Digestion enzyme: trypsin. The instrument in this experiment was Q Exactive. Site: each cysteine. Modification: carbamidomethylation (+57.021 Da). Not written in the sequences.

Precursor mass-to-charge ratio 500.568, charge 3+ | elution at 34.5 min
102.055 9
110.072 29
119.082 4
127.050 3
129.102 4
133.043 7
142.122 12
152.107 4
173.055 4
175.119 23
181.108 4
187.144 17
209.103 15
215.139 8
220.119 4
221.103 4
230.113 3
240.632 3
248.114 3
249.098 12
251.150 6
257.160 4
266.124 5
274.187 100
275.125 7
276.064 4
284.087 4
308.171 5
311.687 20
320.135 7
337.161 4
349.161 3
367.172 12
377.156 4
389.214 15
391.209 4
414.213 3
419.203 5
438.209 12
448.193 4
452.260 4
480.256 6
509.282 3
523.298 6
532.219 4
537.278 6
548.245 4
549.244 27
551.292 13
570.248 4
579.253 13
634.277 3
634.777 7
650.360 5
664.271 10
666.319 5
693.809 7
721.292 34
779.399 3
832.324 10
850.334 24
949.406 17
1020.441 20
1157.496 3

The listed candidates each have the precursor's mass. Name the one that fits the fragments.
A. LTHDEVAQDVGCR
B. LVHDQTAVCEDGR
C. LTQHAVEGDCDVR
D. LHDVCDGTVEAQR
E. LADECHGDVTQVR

The answer is C, LTQHAVEGDCDVR.

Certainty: 99%
Matched peaks: y1 (175.12), y2 (274.19), y3 (389.21), y4 (549.24), y4^2 (275.13), y5 (664.27), y6 (721.29), y7 (850.33), y8 (949.41), y9 (1020.44), y10 (1157.50), y10^2 (579.25), y12^2 (693.81), b2 (215.14), b4 (480.26), b4^2 (240.63), b5 (551.29), b6 (650.36), b7 (779.40), y2-NH3 (257.16), y4-NH3 (532.22), y4-H2O^2 (266.12), y7-H2O (832.32), y10-H2O^2 (570.25), y11-H2O^2 (634.28), a2 (187.14), a4 (452.26), a5 (523.30), internal GD (173.06), internal HA-CO (181.11), internal HA (209.10), internal TQ (230.11), internal DC (276.06), internal HAV (308.17), internal QHA (337.16), internal TQH-H2O (349.16), internal TQH (367.17), internal TQHA (438.21), E immonium (102.06), H immonium (110.07), C(cam) immonium (133.04)